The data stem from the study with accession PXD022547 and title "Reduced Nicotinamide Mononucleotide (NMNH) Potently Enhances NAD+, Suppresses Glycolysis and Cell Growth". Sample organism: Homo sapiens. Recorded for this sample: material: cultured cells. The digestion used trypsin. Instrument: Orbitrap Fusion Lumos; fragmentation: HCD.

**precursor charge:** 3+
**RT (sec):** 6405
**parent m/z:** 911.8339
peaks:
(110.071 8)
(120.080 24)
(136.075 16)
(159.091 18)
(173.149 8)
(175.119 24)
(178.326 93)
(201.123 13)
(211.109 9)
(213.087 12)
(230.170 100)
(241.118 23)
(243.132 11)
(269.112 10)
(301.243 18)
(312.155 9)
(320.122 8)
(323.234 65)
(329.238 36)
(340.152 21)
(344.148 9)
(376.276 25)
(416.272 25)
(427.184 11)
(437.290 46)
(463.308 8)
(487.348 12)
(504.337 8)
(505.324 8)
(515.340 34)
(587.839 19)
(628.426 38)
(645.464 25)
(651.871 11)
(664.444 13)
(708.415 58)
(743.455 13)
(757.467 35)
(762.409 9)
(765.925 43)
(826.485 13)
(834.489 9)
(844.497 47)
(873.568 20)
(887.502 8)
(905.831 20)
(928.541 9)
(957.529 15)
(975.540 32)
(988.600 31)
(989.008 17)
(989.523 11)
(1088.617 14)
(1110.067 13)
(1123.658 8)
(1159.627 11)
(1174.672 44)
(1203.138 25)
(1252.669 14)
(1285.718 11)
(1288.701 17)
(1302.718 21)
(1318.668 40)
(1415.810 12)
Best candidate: [+229.1629]-VSVLESMIDDLQWDIDK[+229.1629]IR
ID confidence: 99%
Formula: C116[13C]8H203N27[15N]2O37S | Error: -0.9 ppm | Bond coverage: 16 of 18 | Protein match: E3 ubiquitin-protein ligase BRE1A (RNF20, Q5VTR2) | Organism: Homo sapiens | Residues whose order the peaks leave open: I15-D16, K17-I18
Peaks accounted for: 230.170 is tag ion; 323.234 is y3²⁺; 708.415 is y9²⁺; 844.497 is b6; 437.290 is y5²⁺; 1174.672 is y7; 765.925 is y10²⁺; 1318.668 is b10; 628.426 is b4; 329.238 is b1; 757.467 is b5; 515.340 is b3; 975.540 is b7; 988.600 is y6; 416.272 is b2; 645.464 is y3; 1203.138 is y18²⁺; 175.119 is y1; 1302.718 is y8; 873.568 is y5; 905.831 is prec-H2O³⁺; 587.839 is y7²⁺; 301.243 is a1; 159.091 is immonium W; 989.008 is y14²⁺; 957.529 is b7-H2O; 1088.617 is b8; 743.455 is y4-NH3; 1110.067 is y16²⁺; 826.485 is b6-H2O; 487.348 is a3; 1415.810 is y9; 1159.627 is y17²⁺; 651.871 is y8²⁺; 243.132 is internal LE; 1285.718 is y8-NH3